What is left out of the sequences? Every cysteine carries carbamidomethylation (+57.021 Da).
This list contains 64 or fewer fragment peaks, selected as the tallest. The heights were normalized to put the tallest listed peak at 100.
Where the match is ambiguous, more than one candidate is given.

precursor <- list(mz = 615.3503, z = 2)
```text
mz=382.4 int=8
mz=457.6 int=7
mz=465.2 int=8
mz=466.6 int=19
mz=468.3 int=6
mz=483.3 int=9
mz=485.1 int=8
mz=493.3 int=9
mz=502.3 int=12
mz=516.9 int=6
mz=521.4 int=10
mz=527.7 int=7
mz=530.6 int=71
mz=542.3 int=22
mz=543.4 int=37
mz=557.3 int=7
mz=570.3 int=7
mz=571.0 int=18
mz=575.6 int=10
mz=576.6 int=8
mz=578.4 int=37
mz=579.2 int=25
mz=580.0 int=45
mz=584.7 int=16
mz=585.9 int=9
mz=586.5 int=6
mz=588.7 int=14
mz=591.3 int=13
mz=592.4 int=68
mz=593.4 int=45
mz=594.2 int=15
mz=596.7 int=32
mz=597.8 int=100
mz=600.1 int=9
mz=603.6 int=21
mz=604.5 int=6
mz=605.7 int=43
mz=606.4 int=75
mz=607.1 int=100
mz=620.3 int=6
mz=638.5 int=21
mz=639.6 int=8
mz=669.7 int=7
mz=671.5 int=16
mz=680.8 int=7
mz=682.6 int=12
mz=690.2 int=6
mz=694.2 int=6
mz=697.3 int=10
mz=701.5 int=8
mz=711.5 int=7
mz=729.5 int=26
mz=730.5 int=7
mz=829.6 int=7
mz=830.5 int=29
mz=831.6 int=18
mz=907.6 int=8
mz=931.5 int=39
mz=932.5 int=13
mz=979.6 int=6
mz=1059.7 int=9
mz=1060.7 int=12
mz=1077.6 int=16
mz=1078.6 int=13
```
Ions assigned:
606.4 precursor-H2O++
530.6 y11++
592.4 y6
931.5 y9
830.5 y8
729.5 y7
831.6 y8 iso1
1077.6 b12
1078.6 b12 iso1
932.5 y9 iso1
483.3 b6-H2O
1059.7 y11
907.6 b10
382.4 b5-H2O
730.5 y7 iso1
711.5 y7-H2O
620.3 b7-H2O
Matches:
1) GLGATTHPTAAVK[+6.0201] (high, 99%)
Modifications: a heavy SILAC label on K13; Formula: C47[13C]6H90N16O17; Theoretical neutral mass: 1228.6871 Da; Mass error: -0.9 ppm; Backbone bonds with an ion: 7 of 12; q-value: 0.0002; Protein's organism: Mus musculus

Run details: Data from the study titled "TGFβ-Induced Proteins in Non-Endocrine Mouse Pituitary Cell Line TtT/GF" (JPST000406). Origin (species): Mus musculus. Experimental condition: strain: TtT/GF; material: cultured cells; silac mix: vehicle (light) and TGFβ (heavy); fraction: fraction 23. Protein digestion was performed with trypsin. Instrument of acquisition: LTQ Orbitrap. Expect fragment mass errors of up to 0.5 m/z.